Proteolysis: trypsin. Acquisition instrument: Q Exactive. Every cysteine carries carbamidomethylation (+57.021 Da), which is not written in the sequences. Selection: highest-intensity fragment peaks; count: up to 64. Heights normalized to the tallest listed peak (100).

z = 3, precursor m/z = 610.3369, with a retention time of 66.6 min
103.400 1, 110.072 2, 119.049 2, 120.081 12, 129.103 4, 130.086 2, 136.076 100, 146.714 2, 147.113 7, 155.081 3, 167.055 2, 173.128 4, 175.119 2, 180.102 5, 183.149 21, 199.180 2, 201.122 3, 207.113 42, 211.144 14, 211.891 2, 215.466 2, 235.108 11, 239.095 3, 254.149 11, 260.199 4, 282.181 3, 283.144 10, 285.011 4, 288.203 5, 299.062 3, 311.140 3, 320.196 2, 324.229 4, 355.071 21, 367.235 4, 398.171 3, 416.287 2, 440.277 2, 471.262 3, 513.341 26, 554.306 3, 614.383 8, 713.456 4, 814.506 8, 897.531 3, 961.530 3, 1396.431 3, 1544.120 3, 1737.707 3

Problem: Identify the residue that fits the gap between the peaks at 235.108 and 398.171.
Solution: Measured gap 163.063 versus residue mass 163.063: a match to tyrosine (Y).

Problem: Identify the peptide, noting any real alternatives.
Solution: AYYFPIIM(ox)TVTPGVIK [firm]

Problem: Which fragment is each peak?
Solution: 120.081 (Imm-F), 129.103 (y1-H2O), 130.086 (y1-NH3), 136.076 (Imm-Y), 147.113 (y1), 155.081 (internal-PG), 173.128 (internal-TV-CO), 183.149 (internal-PI-CO), 201.122 (internal-TV), 207.113 (a2), 211.144 (internal-PI), 235.108 (b2), 254.149 (internal-PGV), 260.199 (y2), 283.144 (internal-YF-CO), 311.140 (internal-YF), 324.229 (internal-PII), 367.235 (internal-PGVI), 398.171 (b3), 416.287 (y4), 471.262 (internal-PIIM(ox)), 513.341 (y5), 614.383 (y6), 713.456 (y7), 814.506 (y8), 961.530 (y9)

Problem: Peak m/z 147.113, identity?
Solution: The ion y1 gives the peak at m/z 147.113; it corresponds to the last residue (K), charge 1+.

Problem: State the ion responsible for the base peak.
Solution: Assignment for m/z 136.076: Imm-Y, i.e. the immonium ion of tyrosine.

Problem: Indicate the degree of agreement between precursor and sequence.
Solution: The calculated m/z is 610.3354, so the error is +2.4 ppm.

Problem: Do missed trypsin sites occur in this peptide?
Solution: Missed sites: 0.